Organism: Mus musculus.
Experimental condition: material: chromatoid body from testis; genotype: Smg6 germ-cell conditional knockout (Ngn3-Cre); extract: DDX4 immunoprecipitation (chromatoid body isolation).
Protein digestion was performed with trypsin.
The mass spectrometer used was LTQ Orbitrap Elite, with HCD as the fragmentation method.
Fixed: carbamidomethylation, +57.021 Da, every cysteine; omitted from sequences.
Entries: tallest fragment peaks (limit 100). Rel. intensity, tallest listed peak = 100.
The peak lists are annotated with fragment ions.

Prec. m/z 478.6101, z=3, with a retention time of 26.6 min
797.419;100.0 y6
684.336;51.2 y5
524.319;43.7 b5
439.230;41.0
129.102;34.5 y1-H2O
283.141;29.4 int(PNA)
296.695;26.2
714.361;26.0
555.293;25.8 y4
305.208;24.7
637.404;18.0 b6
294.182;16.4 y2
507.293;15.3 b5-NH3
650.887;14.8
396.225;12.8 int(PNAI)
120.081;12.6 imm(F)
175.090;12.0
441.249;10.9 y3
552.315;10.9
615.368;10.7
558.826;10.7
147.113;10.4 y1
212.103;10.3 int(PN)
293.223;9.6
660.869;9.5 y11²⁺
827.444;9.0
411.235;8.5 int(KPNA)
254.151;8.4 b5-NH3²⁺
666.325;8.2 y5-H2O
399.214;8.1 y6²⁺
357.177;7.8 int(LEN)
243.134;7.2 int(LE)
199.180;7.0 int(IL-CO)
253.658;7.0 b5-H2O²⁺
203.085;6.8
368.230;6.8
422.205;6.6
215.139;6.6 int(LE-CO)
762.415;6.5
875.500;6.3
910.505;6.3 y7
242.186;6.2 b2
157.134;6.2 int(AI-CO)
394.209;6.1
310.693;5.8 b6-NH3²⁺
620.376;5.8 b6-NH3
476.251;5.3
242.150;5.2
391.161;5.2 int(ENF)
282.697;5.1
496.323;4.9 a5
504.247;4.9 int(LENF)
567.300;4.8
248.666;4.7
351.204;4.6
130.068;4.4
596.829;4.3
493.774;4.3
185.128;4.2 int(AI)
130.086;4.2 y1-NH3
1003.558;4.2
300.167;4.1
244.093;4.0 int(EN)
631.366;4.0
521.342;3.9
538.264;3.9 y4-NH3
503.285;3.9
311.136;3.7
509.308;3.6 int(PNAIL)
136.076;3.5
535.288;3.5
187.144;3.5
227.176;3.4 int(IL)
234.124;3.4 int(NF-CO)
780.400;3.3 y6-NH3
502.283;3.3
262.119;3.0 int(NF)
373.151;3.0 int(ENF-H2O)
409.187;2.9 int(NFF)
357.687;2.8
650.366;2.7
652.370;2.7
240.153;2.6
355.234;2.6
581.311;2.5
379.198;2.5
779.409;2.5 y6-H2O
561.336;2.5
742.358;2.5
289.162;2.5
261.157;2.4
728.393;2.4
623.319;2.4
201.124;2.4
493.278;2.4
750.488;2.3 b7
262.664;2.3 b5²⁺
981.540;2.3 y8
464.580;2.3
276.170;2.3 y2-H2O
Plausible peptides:
#1 IKPNAILENFFK | 0.99
Modifications: none | Elemental formula: C69H108N16O17 | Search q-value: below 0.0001 | Residues the ladder does not order: P3-N4